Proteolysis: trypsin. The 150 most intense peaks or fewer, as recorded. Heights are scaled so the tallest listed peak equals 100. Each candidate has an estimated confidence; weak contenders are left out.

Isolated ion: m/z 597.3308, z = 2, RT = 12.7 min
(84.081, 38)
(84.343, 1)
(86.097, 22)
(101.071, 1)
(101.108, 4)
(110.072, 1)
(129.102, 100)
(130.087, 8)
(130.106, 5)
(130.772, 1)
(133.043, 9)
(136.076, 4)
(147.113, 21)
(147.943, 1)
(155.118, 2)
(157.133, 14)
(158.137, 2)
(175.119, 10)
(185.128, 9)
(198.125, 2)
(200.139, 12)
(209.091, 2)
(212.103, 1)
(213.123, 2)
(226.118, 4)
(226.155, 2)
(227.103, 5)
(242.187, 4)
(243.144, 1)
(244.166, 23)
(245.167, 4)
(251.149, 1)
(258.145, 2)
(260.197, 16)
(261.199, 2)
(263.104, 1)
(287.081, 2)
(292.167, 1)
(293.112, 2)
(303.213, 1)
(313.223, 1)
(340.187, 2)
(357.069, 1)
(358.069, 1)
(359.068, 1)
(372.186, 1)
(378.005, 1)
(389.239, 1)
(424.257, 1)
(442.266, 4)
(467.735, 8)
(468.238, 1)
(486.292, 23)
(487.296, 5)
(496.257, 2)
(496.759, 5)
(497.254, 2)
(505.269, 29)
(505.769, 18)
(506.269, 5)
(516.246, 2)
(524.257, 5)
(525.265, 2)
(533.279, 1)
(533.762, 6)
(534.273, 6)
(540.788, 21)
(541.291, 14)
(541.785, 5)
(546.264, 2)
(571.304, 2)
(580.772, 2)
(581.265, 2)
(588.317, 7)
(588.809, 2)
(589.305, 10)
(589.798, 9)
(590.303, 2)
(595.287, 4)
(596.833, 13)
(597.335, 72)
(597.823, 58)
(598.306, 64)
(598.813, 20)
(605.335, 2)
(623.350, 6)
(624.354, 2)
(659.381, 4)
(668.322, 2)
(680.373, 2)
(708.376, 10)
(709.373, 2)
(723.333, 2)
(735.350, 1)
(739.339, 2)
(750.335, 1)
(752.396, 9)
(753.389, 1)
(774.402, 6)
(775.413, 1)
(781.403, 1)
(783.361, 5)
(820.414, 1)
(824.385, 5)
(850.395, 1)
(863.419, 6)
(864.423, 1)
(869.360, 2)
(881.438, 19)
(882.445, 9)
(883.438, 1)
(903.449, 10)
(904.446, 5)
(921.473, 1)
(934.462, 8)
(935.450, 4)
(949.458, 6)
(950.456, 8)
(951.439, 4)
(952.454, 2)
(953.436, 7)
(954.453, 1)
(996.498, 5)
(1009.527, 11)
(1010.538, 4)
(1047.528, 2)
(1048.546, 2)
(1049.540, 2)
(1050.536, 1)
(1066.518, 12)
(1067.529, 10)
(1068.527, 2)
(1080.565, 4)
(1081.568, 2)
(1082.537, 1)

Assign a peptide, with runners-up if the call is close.
IAKEEHPELK - near certain

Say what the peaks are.
147.113 → y1 +K
260.197 → y2 +L
389.239 → y3 +E
486.292 → y4 +P
623.350 → y5 +H
752.396 → y6 +E
881.438 → y7 +E
1009.527 → y8 +K
505.269 → y8^2
1080.565 → y9 +A
540.788 → y9^2
185.128 → b2 +IA
313.223 → b3 +K
442.266 → b4 +E
571.304 → b5 +E
934.462 → b8 +HPE
467.735 → b8^2
129.102 → y1-18
130.087 → y1-17
242.187 → y2-18
605.335 → y5-18
863.419 → y7-18
496.759 → y8-17^2
424.257 → b4-18
157.133 → a2
200.139 → internal AK
209.091 → internal PE-18
227.103 → internal PE
258.145 → internal KE
340.187 → internal PEL
84.081 → imm K-17
86.097 → imm L/I
101.108 → imm K
110.072 → imm H
130.106 → y1-18 isotope
158.137 → a2 isotope
261.199 → y2 isotope
468.238 → b8^2 isotope
487.296 → y4 isotope
505.769 → y8^2 isotope
506.269 → y8^2 2nd isotope
541.291 → y9^2 isotope
624.354 → y5 isotope
864.423 → y7-18 isotope
882.445 → y7 isotope
1010.538 → y8 isotope
1081.568 → y9 isotope

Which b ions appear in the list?
b2, b3, b4, b5 and b8.